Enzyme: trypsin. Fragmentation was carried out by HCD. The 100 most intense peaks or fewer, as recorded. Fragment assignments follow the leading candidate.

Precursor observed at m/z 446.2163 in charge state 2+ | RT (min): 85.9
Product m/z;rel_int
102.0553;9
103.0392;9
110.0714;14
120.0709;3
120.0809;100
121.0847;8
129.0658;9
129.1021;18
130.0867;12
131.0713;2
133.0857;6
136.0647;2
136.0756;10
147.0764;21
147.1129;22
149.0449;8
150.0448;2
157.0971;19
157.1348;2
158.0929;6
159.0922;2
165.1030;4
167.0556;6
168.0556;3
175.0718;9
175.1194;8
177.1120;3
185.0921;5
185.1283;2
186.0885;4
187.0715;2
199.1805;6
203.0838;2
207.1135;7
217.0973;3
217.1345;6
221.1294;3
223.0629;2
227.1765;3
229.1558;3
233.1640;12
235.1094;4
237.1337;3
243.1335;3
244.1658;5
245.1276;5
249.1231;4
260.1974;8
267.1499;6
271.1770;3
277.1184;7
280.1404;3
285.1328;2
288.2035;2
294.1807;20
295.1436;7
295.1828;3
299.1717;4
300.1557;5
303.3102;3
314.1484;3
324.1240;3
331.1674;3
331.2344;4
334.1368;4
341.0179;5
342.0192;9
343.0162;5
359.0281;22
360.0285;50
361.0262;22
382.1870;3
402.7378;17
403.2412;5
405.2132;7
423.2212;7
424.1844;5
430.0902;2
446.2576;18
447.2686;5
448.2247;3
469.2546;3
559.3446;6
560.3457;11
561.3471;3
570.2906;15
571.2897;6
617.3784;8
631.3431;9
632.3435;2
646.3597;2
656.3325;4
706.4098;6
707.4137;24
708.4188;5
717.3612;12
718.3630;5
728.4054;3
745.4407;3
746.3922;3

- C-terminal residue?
  Lysine, symbol K.

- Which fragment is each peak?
  imm. E (102.0553), imm. F (120.0809), imm. F 13C (121.0847), y1-H2O (129.1021), y1-NH3 (130.0867), a2 (147.0764), y1 (147.1129), b2 (175.0718), y2 (294.1807), y2 13C (295.1828), y3-H2O (405.2132), y3 (423.2212), int FFE (424.1844), y4 (570.2906), y4 13C (571.2897), y5 (717.3612), y5 13C (718.3630)

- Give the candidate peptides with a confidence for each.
  SSFFEFK
Reliability: 98%

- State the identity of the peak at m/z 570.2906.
  You are looking at y4 at m/z 570.2906, which corresponds to the last 4 residues (FEFK), charge 1+.

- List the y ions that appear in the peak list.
  y1, y2, y3, y4 and y5.

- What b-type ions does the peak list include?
  b2.